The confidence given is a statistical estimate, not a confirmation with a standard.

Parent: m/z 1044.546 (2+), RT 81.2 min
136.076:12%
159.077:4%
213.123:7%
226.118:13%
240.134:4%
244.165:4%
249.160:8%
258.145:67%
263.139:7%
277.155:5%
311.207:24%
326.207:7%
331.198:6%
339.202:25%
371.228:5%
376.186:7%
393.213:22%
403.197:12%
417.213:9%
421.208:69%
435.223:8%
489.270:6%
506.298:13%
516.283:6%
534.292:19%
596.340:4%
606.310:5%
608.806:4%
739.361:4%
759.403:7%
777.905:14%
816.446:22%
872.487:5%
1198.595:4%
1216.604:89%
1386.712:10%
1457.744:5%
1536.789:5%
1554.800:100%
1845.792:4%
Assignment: SAVYIPAGIPSSEPITSSPSK - almost certain, 99%
Modified residues: none
Elemental formula: C93H150N22O32
Share of listed intensity explained: 87%
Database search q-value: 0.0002
Measured neutral mass: 2087.077 Da
Interpreted peaks: {"imm(Y)": 136.076, "b2": 159.077, "int. PAG": 226.118, "b3-H2O": 240.134, "int. YI-CO": 249.160, "b3": 258.145, "int. VY": 263.139, "int. YI": 277.155, "y3": 331.198, "int. IPAG": 339.202, "a4": 393.213, "b4-H2O": 403.197, "b4": 421.208, "a5": 506.298, "b5-H2O": 516.283, "b5": 534.292, "y6": 606.310, "y12^2": 608.806, "b8": 759.403, "y16^2": 777.905, "y8": 816.446, "b9": 872.487, "y12-H2O": 1198.595, "y12": 1216.604, "y14": 1386.712, "y15": 1457.744, "y16-H2O": 1536.789, "y16": 1554.800}

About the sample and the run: Species sampled: Phaffia rhodozyma. Experimental condition: strain: CBS 6938; genotype: wild type; material: cells; time: 12 h culture; extract: K-ε-GG ubiquitin remnant peptide enrichment. The enzyme used for digestion was trypsin. Mass spectrometer Q Exactive HF-X, fragmentation HCD.